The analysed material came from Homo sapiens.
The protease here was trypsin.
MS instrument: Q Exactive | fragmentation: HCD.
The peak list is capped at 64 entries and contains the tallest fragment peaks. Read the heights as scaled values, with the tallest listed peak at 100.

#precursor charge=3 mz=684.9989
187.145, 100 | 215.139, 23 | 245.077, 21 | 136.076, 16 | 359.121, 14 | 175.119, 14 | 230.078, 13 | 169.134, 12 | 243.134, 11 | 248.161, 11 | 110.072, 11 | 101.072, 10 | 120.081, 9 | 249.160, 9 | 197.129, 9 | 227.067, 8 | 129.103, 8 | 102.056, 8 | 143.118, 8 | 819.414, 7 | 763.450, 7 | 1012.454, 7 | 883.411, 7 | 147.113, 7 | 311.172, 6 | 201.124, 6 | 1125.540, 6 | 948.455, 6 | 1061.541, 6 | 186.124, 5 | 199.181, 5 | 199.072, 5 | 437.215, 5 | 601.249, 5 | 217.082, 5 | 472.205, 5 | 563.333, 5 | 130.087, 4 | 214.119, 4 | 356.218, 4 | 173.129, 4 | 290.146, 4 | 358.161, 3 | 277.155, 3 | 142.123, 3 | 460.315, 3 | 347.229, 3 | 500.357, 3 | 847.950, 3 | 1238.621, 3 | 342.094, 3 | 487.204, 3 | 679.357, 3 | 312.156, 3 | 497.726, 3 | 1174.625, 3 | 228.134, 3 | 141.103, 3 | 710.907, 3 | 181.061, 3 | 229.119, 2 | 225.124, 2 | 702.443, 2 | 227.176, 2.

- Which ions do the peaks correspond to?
  175.119	y1
290.146	y2
437.215	y3
679.357	y4
883.411	y6
1012.454	y7
1125.540	y8
1238.621	y9
215.139	b2
819.414	y6-CH4SO
948.455	y7-CH4SO
497.726	y7-H2O^2+
1061.541	y8-CH4SO
1174.625	y9-CH4SO
197.129	b2-H2O
311.172	b3-H2O
312.156	b3-NH3
187.145	a2
199.181	internal II-CO
217.082	internal DE-CO
225.124	internal EL-H2O
227.067	internal DE-H2O
227.176	internal II
228.134	internal LN
230.078	internal ND
243.134	internal EL
245.077	internal DE
356.218	internal LEI
358.161	internal DEL
359.121	internal NDE
472.205	internal LNDE
487.204	internal DELE
102.056	E immonium
120.081	F immonium

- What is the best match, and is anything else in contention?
  TLNDELEIIEGM[Oxidation]K[GG]FDR 0.90

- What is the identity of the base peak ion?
  m/z: 187.145 | Ion: a2 | Description: the first 2 residues (TL), charge 1+, minus CO